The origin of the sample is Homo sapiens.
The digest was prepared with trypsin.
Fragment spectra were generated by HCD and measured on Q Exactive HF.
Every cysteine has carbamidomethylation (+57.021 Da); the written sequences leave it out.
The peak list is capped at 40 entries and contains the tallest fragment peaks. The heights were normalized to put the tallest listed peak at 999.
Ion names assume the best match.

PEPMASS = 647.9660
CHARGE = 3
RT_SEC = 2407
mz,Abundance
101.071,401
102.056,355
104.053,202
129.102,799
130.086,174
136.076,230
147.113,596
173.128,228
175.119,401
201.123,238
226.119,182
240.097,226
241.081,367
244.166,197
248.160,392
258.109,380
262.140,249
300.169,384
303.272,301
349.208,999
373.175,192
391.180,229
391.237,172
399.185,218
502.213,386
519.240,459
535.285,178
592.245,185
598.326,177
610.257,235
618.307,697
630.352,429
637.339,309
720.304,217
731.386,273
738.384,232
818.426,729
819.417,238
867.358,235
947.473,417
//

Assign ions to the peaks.
y1 = 147.113, y2 = 262.140, y3 = 391.180, y4 = 519.240, y5 = 618.307, y6 = 731.386, y7 = 818.426, y8 = 947.473, b5 = 610.257, b7 = 867.358, y1-H2O = 129.102, y1-NH3 = 130.086, y3-H2O = 373.175, y4-NH3 = 502.213, b5-H2O = 592.245, b6-H2O = 720.304, a1 = 102.056, internal SL-CO = 173.128, internal SL = 201.123, internal QE-H2O = 240.097, internal QE = 258.109, imm(Q) = 101.071

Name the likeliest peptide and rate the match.
  ENHQTQEQESLVQEDK (99%)

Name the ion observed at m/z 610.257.
m/z 610.257 is b5: the first 5 residues (ENHQT), charge 1+.

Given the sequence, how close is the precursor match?
We calculate m/z 647.9643, so the error is +2.6 ppm.